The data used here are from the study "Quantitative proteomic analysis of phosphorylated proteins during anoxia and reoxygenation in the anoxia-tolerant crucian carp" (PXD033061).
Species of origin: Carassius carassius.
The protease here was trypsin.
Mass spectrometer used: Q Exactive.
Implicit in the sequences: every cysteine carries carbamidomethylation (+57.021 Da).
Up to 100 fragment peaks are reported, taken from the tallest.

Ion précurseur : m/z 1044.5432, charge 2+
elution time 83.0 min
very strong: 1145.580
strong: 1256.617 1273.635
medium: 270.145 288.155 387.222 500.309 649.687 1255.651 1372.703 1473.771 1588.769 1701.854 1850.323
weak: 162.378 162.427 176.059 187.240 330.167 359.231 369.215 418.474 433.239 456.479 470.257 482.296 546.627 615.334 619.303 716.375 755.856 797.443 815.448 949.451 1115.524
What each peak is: 433.239 = y4, 619.303 = y6 +DA, 949.451 = y9 +TQT, 1145.580 = y11 +PV, 1273.635 = y12 +Q, 1372.703 = y13 +V, 1473.771 = y14 +T, 1588.769 = y15 +D, 1701.854 = y16 +L, 288.155 = b3 +SSL, 387.222 = b4 +V, 500.309 = b5 +L, 615.334 = b6 +D, 716.375 = b7 +T, 815.448 = b8 +V, 1256.617 = y12-NH3, 270.145 = b3-H2O, 369.215 = b4-H2O, 482.296 = b5-H2O, 797.443 = b8-H2O, 359.231 = a4, 330.167 = int. LDT
Top candidate: SSLVLDTVQPVTQTDATQGK [confident, 99%]
Molecular formula: C88H150N24O34
Mass error: -1.3 ppm
Explained intensity: 83%
Bonds covered: 10 of 19
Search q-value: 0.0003
Observed mass: 2087.072 Da
Order not shown by the fragments: S1-L3, P10-V11, T12-T14, D15-A16, T17-K20